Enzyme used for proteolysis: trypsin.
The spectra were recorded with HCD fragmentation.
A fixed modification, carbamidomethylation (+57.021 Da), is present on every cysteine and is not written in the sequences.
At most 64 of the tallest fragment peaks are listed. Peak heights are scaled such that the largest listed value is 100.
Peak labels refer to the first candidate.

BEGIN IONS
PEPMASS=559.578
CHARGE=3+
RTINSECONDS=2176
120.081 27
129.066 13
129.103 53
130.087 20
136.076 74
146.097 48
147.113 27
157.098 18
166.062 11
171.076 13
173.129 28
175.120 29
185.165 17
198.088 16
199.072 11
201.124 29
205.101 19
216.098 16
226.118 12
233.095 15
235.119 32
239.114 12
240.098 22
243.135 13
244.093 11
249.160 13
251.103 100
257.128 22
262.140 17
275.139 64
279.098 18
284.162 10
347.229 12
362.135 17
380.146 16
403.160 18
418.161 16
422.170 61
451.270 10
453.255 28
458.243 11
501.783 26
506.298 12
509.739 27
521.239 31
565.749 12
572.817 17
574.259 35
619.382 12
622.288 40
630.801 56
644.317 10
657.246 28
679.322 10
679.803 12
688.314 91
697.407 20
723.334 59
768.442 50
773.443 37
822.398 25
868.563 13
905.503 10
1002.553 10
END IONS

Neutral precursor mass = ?
Taking the proton mass 1.00728 off the m/z and then multiplying by 3 gives 1675.712 Da.

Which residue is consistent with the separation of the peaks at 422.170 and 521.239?
The spacing of 99.069 matches valine (V), whose residue mass is 99.068.

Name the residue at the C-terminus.
Lysine [K].

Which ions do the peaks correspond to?
129.10: y1-H2O
130.09: y1-NH3
136.08: imm. Y
147.11: y1
251.10: a2
262.14: y2
279.10: b2
362.14: b3-H2O
380.15: b3
422.17: y3
521.24: y4
622.29: y5
723.33: y6
822.40: y7

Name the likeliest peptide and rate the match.
DYTMNTEVTTVCDK (prob. 0.99)
Probably mixed in: QSSEQDPHAFVYIR (3+), giving y1 175.12, b2 216.10, y3 451.27, y5 697.41, y6 768.44, y7 905.50, y8 1002.55